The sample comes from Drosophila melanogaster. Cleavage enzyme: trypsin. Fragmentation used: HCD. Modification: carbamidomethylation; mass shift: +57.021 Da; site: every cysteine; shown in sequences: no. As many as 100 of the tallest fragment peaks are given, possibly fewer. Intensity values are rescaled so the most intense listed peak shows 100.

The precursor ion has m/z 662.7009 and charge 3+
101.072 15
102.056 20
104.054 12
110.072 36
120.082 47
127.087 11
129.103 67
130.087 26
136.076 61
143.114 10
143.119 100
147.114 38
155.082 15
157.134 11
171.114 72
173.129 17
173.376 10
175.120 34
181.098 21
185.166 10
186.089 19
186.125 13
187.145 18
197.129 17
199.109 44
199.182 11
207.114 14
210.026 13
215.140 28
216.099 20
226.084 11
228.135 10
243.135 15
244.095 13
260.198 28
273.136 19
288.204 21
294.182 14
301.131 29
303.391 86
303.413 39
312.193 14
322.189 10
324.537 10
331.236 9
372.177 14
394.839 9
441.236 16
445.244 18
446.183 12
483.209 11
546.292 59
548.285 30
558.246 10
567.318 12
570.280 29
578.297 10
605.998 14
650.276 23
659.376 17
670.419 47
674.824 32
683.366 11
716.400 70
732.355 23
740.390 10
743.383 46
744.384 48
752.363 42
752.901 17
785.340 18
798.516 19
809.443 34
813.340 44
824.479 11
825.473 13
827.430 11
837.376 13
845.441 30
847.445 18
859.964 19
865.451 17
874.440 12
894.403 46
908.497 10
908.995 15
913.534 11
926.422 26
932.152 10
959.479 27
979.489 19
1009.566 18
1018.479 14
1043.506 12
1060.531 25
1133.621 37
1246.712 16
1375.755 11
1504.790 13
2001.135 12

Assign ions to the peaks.
Imm-E = 102.06 | y1-H2O = 129.10 | y1-NH3 = 130.09 | Imm-Y = 136.08 | a2 = 143.12 | y1 = 147.11 | b2 = 171.11 | y2 = 260.20 | int IPT-H2O = 294.18 | int IPT = 312.19 | y3 = 331.24 | int IEE = 372.18 | int PTIE = 441.24 | y10^2 = 567.32 | int PTIEE = 570.28 | y16^3 = 606.00 | y6 = 670.42 | int PTIEEL = 683.37 | b7 = 740.39 | y13-NH3^2 = 744.38 | y13^2 = 752.90 | y7 = 798.52 | y14^2 = 809.44 | y15^2 = 859.96 | y16^2 = 908.50 | y16^2 isotope = 909.00 | y8 = 913.53 | y10 = 1133.62 | y11 = 1246.71 | y12 = 1375.76 | y13 = 1504.79

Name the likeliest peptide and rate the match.
- GIPTIEELGYDKPELALK, very high, 99%